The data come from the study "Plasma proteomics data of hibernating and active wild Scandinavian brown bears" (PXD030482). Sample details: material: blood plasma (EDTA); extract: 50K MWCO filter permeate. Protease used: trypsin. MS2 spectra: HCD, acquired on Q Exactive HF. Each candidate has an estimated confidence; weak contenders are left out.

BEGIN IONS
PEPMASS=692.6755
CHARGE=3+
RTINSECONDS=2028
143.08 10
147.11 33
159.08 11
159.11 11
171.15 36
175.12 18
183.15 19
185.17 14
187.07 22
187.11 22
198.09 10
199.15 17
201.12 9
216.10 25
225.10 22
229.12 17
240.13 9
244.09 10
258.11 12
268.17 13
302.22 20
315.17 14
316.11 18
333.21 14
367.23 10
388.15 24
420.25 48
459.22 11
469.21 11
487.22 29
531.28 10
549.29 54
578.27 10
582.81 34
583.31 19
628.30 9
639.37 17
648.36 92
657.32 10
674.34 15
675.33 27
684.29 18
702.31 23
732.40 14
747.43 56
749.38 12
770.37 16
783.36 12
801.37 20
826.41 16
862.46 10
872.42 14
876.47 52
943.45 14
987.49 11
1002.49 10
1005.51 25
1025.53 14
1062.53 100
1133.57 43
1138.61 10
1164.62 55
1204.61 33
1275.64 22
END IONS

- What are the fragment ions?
  * 143.08 = internal-AA
* 147.11 = y1
* 159.08 = internal-GE-CO
* 159.11 = internal-VS-CO
* 171.15 = internal-VV-CO
* 187.07 = internal-GE
* 187.11 = internal-VS
* 198.09 = internal-SQ-H2O
* 199.15 = internal-VV
* 201.12 = internal-EV-CO
* 216.10 = internal-SQ
* 229.12 = internal-EV
* 244.09 = internal-QD
* 258.11 = internal-AGE
* 315.17 = internal-VSQ
* 316.11 = internal-GEE
* 333.21 = y3
* 388.15 = b4
* 420.25 = y4
* 459.22 = a5
* 469.21 = b5-H2O
* 487.22 = b5
* 531.28 = y5-H2O
* 549.29 = y5
* 648.36 = y6
* 684.29 = b7-H2O
* 702.31 = b7
* 747.43 = y7
* 783.36 = b8-H2O
* 801.37 = b8
* 872.42 = b9
* 876.47 = y8
* 943.45 = b10
* 1005.51 = y9
* 1062.53 = y10
* 1133.57 = y11
* 1204.61 = y12
* 1275.64 = y13

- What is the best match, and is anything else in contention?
  GSQDVSQVAAAGEEVVESSVK (0.99)

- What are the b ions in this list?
  b4, b5, b7, b8, b9 and b10.